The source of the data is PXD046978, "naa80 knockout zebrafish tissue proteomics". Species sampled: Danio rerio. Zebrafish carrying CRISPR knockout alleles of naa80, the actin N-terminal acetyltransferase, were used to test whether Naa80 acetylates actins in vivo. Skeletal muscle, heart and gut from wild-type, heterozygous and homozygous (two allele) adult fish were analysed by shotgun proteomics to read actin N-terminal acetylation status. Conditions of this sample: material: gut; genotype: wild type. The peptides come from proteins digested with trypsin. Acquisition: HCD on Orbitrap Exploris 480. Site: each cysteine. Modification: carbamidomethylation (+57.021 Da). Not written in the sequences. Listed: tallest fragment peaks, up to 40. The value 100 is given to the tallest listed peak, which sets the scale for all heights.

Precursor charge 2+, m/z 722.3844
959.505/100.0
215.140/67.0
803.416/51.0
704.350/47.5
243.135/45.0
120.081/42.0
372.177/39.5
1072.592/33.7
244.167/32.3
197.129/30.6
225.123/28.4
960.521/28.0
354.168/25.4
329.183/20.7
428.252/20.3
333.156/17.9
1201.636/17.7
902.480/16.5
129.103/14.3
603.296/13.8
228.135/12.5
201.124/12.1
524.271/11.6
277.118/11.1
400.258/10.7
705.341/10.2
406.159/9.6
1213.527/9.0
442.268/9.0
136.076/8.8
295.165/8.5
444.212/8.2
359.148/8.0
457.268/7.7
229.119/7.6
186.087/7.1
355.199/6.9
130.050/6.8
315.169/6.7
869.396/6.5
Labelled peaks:
244.167 → y2+
603.296 → y5+
704.350 → y6+
803.416 → y7+
902.480 → y8+
959.505 → y9+
1072.592 → y10+
1201.636 → y11+
243.135 → b2+
372.177 → b3+
129.103 → y1-H2O+
355.199 → y3-H2O+
225.123 → b2-H2O+
354.168 → b3-H2O+
524.271 → b5-H2O+
215.140 → a2+
201.124 → int. VT
Candidate: ELEIGVVTTEEPK - 99%
Formula: C63H106N14O24
Theoretical neutral mass: 1442.7504 Da
Explained intensity: 65%
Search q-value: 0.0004
From protein: Proteasome subunit alpha type (psma6a, Q7SXN6)
Residues: 214-226
Taxon: Danio rerio
Peptide ends: one end was not made by the enzyme